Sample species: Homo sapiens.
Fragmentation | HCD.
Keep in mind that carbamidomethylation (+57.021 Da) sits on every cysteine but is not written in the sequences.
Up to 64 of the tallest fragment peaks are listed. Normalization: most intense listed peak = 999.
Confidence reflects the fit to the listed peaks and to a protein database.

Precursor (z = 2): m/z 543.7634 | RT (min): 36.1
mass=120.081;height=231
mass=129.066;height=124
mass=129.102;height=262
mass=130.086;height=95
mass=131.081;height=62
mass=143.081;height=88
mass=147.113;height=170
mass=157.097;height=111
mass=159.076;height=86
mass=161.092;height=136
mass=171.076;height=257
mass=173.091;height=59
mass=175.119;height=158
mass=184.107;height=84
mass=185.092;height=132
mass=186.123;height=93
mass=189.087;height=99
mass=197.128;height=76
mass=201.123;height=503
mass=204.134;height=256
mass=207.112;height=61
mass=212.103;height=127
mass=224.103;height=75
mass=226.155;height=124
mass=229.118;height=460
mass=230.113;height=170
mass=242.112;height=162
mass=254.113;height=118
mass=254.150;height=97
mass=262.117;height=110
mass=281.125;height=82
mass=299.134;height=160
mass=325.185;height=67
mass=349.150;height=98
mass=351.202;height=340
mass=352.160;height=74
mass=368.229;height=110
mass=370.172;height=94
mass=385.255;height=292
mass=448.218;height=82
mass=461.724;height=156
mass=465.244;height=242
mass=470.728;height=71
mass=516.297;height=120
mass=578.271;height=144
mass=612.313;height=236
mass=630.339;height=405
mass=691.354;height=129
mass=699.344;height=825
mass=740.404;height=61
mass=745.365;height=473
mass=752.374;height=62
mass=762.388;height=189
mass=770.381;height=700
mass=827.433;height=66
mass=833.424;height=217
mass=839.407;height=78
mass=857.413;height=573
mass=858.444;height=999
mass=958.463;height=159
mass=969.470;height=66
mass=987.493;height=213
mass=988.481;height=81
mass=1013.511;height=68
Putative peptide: GATSASFNFGK, probability 99%
Modifications: none
Molecular formula: C48H71N13O16
Share of listed intensity explained: 43%
Cleavages seen: 9 of 10
Protein's organism: Homo sapiens
Neutral mass: 1085.512 Da
Fragment matches: y1 at 147.113, y2 at 204.134, y3 at 351.202, y4 at 465.244, y5 at 612.313, y6 at 699.344, y7 at 770.381, y8 at 857.413, y9 at 958.463, b2 at 129.066, b3 at 230.113, y1-18 at 129.102, y1-17 at 130.086, y2-18 at 186.123, y4-17 at 448.218, y7-18 at 752.374, y8-18 at 839.407, y9-18^2 at 470.728, b3-18 at 212.103, b4-18 at 299.134, b5-18 at 370.172, SFN internal at 349.150, imm F at 120.081